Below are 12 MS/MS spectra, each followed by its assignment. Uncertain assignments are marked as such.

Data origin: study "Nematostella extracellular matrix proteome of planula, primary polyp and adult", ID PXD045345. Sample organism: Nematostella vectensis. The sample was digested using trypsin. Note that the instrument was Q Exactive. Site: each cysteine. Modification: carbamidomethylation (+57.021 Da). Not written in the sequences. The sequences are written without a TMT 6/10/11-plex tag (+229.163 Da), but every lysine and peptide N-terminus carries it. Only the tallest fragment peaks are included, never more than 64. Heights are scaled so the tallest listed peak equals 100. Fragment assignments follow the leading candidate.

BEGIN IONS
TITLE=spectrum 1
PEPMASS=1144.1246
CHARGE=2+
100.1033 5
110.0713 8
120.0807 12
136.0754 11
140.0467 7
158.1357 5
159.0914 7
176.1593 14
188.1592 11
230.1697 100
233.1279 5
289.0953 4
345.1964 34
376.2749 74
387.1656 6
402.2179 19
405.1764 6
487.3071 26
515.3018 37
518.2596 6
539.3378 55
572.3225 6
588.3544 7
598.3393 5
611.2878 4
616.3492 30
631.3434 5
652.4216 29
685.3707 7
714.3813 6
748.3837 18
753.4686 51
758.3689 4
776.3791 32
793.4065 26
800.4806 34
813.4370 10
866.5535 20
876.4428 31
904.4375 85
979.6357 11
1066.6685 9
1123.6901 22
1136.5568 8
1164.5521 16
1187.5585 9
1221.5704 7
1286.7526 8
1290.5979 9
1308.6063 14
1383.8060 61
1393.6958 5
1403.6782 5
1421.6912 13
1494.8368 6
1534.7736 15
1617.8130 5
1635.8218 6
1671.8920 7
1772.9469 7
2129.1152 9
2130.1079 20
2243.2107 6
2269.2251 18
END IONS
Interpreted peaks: no assignments
Proposed peptide: no reliable match

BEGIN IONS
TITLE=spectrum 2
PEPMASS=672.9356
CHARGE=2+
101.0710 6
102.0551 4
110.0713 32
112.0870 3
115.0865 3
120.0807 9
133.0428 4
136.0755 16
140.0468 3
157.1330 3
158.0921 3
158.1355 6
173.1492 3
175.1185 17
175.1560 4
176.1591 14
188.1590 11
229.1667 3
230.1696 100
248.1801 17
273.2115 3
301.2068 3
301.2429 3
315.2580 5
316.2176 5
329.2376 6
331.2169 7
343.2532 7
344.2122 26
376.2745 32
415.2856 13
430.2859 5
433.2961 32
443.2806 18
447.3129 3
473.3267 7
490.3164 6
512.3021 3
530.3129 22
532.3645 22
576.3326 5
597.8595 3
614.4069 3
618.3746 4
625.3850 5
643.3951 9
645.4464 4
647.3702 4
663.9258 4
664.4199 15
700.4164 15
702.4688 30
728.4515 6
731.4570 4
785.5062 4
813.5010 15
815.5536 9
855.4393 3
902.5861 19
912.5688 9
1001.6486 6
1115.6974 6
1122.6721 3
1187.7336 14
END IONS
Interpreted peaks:
376.2745  y1
433.2961  y2
815.5536  y5
902.5861  y6
344.2122  b1
443.2806  b2
530.3129  b3
912.5688  b6
512.3021  b3-H2O
316.2176  a1
415.2856  a2
663.9258  p-H2O++
664.4199  p-NH3++
112.0870  imm. R-NH3
230.1696  intact tag
Proposed peptide: NVSRLLGK
Certainty: 25%
Also possible: something unlisted [75%]

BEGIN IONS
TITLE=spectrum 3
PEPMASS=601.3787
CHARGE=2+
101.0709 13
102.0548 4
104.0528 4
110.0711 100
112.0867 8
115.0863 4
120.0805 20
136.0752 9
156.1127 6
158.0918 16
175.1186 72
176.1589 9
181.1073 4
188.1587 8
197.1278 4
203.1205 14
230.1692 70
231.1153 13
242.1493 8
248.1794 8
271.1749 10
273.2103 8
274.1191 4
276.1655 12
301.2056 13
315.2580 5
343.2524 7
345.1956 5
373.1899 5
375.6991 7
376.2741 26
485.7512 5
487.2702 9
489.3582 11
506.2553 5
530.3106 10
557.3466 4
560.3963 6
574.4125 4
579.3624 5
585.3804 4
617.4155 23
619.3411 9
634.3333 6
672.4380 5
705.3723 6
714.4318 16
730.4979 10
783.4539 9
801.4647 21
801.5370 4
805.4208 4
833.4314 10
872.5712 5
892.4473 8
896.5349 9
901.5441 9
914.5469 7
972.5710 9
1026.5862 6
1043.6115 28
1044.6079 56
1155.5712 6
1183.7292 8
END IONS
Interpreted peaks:
175.1186  y1
672.4380  y6
901.5441  y8
301.2056  b1
530.3106  b3
714.4318  b5
801.4647  b6
914.5469  b7
158.0918  y1-NH3
271.1749  y2-NH3
783.4539  b6-H2O
896.5349  b7-H2O
273.2103  a1
101.0709  imm. Q
112.0867  imm. R-NH3
230.1692  intact tag
Proposed peptide: ATQALSLLR
Certainty: 85%
Also possible: something unlisted [15%]
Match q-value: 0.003

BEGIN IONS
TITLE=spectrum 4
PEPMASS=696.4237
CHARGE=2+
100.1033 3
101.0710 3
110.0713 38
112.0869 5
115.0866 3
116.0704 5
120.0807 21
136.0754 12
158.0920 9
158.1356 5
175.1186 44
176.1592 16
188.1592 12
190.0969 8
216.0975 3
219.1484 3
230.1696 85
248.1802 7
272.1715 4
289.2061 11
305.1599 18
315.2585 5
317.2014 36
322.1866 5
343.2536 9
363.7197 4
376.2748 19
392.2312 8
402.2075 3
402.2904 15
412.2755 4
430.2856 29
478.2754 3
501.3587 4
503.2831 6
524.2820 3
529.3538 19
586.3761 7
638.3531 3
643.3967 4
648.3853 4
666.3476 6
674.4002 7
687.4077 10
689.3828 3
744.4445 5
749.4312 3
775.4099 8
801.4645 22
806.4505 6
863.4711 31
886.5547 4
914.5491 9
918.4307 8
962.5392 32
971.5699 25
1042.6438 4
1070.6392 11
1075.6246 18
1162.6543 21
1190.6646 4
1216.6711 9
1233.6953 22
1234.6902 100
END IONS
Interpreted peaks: no assignments
Proposed peptide: no confident match

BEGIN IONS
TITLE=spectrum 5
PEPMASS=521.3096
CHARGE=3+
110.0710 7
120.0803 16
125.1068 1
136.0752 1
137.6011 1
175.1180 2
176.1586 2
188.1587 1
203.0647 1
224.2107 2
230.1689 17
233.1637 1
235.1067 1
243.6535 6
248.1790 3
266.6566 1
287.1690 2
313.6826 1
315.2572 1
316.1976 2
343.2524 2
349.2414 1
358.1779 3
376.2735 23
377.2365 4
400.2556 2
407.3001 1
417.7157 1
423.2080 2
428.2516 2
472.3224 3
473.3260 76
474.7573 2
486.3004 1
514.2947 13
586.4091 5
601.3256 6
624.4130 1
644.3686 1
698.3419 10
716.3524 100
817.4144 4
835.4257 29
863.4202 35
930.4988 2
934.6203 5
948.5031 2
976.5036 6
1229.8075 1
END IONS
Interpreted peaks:
376.2735  y1
473.3260  y2
586.4091  y3
377.2365  b1
514.2947  b2
601.3256  b3
716.3524  b4
863.4202  b5
976.5036  b6
698.3419  b4-H2O
423.2080  b5-H2O++
349.2414  a1
486.3004  a2
835.4257  a5
948.5031  a6
203.0647  internal-SD
110.0710  imm. H
120.0803  imm. F
230.1689  intact tag
Proposed peptide: FHSDFLLPK
Certainty: 99%
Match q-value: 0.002

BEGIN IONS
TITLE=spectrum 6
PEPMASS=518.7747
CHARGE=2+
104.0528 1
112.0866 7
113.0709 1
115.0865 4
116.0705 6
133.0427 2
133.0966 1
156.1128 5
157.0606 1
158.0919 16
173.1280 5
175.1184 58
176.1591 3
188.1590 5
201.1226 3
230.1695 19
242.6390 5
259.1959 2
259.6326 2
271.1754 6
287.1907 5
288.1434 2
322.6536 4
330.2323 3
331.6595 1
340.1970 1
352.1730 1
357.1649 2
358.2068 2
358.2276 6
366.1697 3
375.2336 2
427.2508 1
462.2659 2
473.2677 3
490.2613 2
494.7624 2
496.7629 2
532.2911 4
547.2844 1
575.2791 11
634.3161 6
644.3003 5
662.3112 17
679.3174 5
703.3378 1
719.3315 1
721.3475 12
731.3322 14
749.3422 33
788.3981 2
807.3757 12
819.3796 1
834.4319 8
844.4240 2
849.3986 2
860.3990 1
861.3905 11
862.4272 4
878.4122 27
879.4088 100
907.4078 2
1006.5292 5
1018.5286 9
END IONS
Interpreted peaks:
175.1184  y1
375.2336  y3
462.2659  y4
679.3174  y6
287.1907  b1
358.2276  b2
575.2791  b4
662.3112  b5
749.3422  b6
862.4272  b7
158.0919  y1-NH3
271.1754  y2-NH3
358.2068  y3-NH3
644.3003  b5-H2O
731.3322  b6-H2O
844.4240  b7-H2O
259.1959  a1
330.2323  a2
490.2613  a3
547.2844  a4
634.3161  a5
721.3475  a6
834.4319  a7
112.0866  imm. R-NH3
133.0427  imm. C(cam)
230.1695  intact tag
Proposed peptide: GACGSSLR
Certainty: 85%
Also possible: something unlisted [15%]
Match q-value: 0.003

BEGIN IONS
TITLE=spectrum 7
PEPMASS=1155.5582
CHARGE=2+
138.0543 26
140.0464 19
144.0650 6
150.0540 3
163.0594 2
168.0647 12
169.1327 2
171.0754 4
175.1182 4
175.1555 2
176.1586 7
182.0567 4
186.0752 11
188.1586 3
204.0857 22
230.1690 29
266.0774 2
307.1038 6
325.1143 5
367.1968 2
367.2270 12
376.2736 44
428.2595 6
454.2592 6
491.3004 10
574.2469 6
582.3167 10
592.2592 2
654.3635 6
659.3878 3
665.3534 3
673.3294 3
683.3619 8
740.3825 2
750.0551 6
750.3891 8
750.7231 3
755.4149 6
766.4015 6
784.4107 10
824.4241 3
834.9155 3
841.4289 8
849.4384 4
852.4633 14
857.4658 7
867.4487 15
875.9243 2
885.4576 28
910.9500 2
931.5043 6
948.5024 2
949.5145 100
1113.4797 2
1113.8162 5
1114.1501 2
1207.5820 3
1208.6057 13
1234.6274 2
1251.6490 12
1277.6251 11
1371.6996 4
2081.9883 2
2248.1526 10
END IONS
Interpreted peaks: no assignments
Proposed peptide: none found

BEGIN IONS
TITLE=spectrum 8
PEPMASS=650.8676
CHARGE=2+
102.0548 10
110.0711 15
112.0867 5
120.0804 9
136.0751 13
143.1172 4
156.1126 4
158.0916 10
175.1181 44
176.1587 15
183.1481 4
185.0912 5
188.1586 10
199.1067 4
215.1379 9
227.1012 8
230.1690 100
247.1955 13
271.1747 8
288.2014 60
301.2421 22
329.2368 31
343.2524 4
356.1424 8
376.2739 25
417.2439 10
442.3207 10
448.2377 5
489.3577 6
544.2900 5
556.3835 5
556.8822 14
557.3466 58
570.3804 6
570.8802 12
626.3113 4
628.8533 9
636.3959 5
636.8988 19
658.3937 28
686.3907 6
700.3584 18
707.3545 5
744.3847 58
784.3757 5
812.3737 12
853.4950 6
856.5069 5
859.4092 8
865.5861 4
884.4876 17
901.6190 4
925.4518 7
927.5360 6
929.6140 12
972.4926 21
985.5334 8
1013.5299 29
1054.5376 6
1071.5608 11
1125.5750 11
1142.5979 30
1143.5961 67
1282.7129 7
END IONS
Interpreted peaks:
175.1181  y1
288.2014  y2
417.2439  y3
744.3847  y6
859.4092  y7
972.4926  y8
329.2368  b1
442.3207  b2
557.3466  b3
658.3937  b4
884.4876  b6
1013.5299  b7
158.0916  y1-NH3
271.1747  y2-NH3
626.3113  y5-NH3
301.2421  a1
985.5334  a7
199.1067  internal-TP
227.1012  internal-PE
356.1424  internal-PEE
102.0548  imm. E
112.0867  imm. R-NH3
230.1690  intact tag
Proposed peptide: VLDTPEEIR
Certainty: 95%
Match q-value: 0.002

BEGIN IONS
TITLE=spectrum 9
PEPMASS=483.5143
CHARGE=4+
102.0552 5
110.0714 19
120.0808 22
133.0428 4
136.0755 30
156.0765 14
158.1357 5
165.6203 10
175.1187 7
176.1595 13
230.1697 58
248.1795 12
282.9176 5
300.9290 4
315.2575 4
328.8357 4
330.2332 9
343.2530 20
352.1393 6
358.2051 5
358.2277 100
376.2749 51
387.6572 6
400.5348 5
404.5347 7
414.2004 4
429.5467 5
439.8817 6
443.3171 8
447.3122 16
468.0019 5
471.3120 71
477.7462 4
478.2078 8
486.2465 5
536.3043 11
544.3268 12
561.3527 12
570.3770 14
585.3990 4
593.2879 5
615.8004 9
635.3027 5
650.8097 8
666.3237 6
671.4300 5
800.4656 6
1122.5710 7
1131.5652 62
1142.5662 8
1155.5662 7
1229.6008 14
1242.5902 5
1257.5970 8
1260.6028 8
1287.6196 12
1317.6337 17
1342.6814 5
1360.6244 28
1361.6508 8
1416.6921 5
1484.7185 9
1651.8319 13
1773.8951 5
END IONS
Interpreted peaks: no assignments
Proposed peptide: unknown

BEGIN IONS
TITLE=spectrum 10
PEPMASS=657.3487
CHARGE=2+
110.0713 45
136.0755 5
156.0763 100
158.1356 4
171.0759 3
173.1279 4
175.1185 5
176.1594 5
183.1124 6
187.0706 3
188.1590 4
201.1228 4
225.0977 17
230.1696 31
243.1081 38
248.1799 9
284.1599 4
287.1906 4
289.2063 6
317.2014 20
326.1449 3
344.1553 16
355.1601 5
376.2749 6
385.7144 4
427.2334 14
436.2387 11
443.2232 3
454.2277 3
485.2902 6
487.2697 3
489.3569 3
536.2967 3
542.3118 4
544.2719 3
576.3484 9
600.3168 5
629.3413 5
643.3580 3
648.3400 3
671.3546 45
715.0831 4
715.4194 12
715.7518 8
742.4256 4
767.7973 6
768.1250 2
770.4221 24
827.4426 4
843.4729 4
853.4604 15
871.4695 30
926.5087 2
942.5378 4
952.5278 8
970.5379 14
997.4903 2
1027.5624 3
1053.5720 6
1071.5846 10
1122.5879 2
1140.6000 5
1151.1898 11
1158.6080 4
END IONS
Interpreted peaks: no assignments
Proposed peptide: no reliable match

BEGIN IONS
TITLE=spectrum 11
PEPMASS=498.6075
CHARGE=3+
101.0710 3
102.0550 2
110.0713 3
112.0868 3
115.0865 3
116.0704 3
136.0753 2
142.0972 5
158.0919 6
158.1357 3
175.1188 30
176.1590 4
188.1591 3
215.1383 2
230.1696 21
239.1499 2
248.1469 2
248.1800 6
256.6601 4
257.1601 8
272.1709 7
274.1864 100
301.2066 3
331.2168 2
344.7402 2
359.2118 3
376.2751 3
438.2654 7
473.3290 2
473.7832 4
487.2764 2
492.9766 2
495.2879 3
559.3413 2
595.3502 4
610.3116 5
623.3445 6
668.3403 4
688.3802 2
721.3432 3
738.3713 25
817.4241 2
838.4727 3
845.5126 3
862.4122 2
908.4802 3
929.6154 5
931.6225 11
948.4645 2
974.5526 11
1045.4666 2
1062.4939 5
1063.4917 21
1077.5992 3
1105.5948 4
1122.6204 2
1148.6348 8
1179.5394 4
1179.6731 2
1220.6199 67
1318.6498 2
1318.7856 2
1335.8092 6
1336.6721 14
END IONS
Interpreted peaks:
175.1188  y1
274.1864  y2
359.2118  b1
845.5126  b3
974.5526  b4
1105.5948  b5
1220.6199  b6
158.0919  y1-NH3
257.1601  y2-NH3
331.2168  a1
1077.5992  a5
102.0550  imm. E
112.0868  imm. R-NH3
230.1696  intact tag
Proposed peptide: EKEEMDVR
Certainty: 80%
Also possible: something unlisted [20%]

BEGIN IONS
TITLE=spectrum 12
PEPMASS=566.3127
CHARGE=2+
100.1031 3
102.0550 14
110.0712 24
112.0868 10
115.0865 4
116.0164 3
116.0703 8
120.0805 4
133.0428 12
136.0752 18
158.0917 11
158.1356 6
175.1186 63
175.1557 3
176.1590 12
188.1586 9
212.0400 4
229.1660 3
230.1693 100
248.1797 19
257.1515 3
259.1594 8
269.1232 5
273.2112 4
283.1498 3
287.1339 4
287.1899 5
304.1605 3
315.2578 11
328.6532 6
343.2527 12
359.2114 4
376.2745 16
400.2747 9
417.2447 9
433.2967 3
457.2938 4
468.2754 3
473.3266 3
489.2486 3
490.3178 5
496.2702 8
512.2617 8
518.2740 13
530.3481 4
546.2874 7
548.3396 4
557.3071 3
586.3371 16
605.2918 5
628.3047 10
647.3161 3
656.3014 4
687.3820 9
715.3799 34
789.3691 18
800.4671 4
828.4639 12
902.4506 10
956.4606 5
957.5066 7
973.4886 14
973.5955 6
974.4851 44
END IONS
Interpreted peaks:
175.1186  y1
304.1605  y2
417.2447  y3
546.2874  y4
789.3691  y7
343.2527  b1
400.2747  b2
457.2938  b3
586.3371  b4
715.3799  b5
828.4639  b6
957.5066  b7
158.0917  y1-NH3
287.1339  y2-NH3
315.2578  a1
687.3820  a5
800.4671  a6
557.3071  p-H2O++
102.0550  imm. E
112.0868  imm. R-NH3
230.1693  intact tag
Proposed peptide: LGGEELER
Certainty: 95%
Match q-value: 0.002